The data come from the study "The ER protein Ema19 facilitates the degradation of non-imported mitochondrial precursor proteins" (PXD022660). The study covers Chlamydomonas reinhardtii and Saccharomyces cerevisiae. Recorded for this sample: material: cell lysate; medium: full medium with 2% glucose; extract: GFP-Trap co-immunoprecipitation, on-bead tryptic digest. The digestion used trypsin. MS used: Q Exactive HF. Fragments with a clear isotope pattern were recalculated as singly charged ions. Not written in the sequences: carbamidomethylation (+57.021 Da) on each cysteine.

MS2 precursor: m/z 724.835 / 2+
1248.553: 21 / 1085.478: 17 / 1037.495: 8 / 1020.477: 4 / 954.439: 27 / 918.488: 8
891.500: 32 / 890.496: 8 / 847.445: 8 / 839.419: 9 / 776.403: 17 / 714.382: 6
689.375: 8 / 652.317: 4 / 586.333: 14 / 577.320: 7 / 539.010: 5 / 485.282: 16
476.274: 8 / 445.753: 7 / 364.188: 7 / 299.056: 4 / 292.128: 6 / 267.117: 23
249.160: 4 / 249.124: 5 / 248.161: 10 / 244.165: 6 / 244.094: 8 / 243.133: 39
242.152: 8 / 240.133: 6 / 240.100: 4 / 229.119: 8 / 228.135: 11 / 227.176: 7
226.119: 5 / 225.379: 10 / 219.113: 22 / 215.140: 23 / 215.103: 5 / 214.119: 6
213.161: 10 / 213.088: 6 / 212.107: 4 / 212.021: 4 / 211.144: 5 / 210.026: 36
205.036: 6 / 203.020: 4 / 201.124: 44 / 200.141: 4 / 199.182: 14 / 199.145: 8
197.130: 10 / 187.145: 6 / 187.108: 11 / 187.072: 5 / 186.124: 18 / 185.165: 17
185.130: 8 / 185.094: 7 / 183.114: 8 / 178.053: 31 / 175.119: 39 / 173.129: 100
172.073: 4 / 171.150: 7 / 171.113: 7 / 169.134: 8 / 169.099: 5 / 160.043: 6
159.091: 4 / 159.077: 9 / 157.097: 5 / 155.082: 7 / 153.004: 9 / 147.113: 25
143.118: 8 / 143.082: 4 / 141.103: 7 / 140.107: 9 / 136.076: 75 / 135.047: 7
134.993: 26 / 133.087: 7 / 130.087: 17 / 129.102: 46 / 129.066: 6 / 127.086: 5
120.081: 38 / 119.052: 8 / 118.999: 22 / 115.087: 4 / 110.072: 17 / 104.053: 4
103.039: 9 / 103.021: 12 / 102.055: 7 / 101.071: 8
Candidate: SIYMDDFTDLTK
ID confidence: 0.99
Formula: C64H97N13O23S
Theoretical neutral mass: 1447.6541 Da
Intensity explained: 35%
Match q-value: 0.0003
From protein: eIF-2-alpha kinase GCN2 (GCN2, P15442)
Position in protein: 24-35
Organism: Saccharomyces cerevisiae
Order not fixed by the main ion series: S1-I2, D6-F7, D9-L10
Marked peaks: {"M immonium": 104.05, "F immonium": 120.08, "y_1-H2O": 129.10, "y_1-NH3": 130.09, "Y immonium": 136.08, "y_1": 147.11, "a_2": 173.13, "b_2-H2O": 183.11, "b_2": 201.12, "y_2": 248.16, "b_3": 364.19, "y_4": 476.27, "y_5": 577.32, "y_7": 839.42, "y_8": 954.44, "y_9": 1085.48, "y_10": 1248.55}